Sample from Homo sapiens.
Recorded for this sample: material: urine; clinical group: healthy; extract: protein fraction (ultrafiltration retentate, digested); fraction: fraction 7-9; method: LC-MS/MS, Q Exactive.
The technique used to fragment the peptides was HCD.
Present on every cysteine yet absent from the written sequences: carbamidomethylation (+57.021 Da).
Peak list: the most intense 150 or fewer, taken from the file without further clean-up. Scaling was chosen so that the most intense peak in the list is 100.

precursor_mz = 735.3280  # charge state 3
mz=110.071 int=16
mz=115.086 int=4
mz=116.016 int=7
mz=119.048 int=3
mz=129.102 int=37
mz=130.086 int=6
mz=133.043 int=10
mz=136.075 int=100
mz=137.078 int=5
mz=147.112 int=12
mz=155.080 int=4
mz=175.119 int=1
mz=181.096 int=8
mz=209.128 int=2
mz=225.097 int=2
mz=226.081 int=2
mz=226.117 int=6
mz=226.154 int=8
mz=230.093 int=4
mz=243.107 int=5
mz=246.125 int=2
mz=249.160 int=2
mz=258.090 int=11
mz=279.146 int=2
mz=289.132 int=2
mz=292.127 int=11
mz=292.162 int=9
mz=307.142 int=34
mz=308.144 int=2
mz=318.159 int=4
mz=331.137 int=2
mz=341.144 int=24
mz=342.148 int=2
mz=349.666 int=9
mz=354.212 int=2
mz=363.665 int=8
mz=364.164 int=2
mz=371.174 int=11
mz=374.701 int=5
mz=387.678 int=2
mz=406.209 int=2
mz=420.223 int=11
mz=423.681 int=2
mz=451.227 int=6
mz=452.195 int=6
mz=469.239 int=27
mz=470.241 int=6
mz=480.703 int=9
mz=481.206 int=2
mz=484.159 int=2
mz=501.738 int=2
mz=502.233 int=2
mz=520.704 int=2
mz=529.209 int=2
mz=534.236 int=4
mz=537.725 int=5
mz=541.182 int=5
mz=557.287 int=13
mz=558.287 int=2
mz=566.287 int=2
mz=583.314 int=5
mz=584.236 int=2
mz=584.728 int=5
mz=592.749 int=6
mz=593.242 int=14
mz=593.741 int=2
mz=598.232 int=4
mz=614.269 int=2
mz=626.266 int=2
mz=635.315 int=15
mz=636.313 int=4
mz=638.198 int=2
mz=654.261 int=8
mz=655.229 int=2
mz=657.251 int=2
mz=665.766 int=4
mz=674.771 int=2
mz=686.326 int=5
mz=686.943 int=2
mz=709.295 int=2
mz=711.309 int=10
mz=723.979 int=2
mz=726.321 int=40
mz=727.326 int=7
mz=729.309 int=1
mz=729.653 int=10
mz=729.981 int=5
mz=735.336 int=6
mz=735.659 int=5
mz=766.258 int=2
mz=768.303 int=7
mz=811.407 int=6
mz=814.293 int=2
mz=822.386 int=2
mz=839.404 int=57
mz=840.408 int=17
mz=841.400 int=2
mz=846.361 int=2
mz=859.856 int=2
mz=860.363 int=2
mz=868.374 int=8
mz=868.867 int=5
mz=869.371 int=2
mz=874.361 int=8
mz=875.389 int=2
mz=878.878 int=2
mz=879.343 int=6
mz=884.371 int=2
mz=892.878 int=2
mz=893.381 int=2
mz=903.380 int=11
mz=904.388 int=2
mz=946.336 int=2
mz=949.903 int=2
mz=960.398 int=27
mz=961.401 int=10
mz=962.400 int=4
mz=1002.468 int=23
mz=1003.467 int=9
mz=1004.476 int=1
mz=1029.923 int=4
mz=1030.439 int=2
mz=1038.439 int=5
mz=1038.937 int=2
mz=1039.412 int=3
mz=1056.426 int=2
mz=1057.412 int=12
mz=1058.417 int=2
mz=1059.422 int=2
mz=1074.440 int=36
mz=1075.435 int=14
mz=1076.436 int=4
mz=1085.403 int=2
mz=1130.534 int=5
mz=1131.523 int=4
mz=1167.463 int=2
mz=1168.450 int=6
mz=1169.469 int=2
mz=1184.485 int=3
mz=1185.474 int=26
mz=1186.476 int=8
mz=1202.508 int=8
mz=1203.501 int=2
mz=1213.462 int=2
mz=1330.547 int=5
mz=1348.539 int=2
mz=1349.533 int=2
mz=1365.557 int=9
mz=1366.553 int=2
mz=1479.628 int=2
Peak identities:
ion	m/z
y1 +K	147.11
y2 +C	307.14
y3 +I	420.22
y4 +H	557.29
y4(2+)	279.15
y5 +E	686.33
y6 +C	846.36
y6(2+)	423.68
y7 +G	903.38
y7(2+)	452.20
y8 +G	960.40
y8(2+)	480.70
y9 +N	1074.44
y9(2+)	537.73
y10 +Q	1202.51
y11 +Y	1365.56
y14(2+) +PCL	868.37
y18(2+)	1038.44
b2 +KP	226.15
b4 +GA	354.21
b5 +D	469.24
b6 +P	566.29
b7 +C	726.32
b7(2+)	363.67
b8 +L	839.40
b9 +Y	1002.47
b9(2+)	501.74
b10 +Q	1130.53
b16(2+)	892.88
y1-H2O	129.10
y1-NH3	130.09
y2-H2O	289.13
y9-H2O	1056.43
y9-NH3	1057.41
y9-NH3(2+)	529.21
y10-H2O	1184.49
y10-NH3	1185.47
y10-H2O(2+)	592.75
y10-NH3(2+)	593.24
y11-NH3	1348.54
y11-NH3(2+)	674.77
y14-NH3(2+)	859.86
y18-NH3(2+)	1029.92
b2-NH3	209.13
b5-H2O	451.23
b5-H2O(2+)	226.12
b7-NH3	709.30
b8-NH3	822.39
b11-NH3(2+)	614.27
b16-NH3(2+)	884.37
a8	811.41
prec-NH3(3+)	729.65
int(PG)	155.08
int(PC-CO)	230.09
int(QN)	243.11
int(PC)	258.09
int(YQ)	292.13
int(PGAD)	341.14
int(PCL)	371.17
int(GCEH)	484.16
int(PCLY)	534.24
immonium H	110.07
immonium C(cam)	133.04
immonium Y	136.08
immonium Y+i	137.08
y2+i	308.14
int(PGAD)+i	342.15
b7(2+)+i	364.16
b5+i	470.24
y8(2+)+i	481.21
y4+i	558.29
y10-NH3(2+)+i	593.74
b7+i	727.33
prec-NH3(3+)+i	729.98
b8+i	840.41
y14-NH3(2+)+i	860.36
b16(2+)+i	893.38
y7+i	904.39
y8+i	961.40
y8+2i	962.40
b9+i	1003.47
b9+2i	1004.48
y18(2+)+i	1038.94
y9-NH3+i	1058.42
y9-NH3+2i	1059.42
y9+i	1075.44
y9+2i	1076.44
y10-NH3+i	1186.48
y10+i	1203.50
y11-NH3+i	1349.53
y11+i	1366.55
Best candidate: KPGADPCLYQNGGCEHICK, firm, 99%
Elemental formula: C91H142N28O30S3 | Theoretical neutral mass: 2202.9609 Da | Error: +0.6 ppm | Source protein: Pro-epidermal growth factor (EGF, P01133) | Protein's organism: Homo sapiens | Order not fixed by the main ion series: G3-A4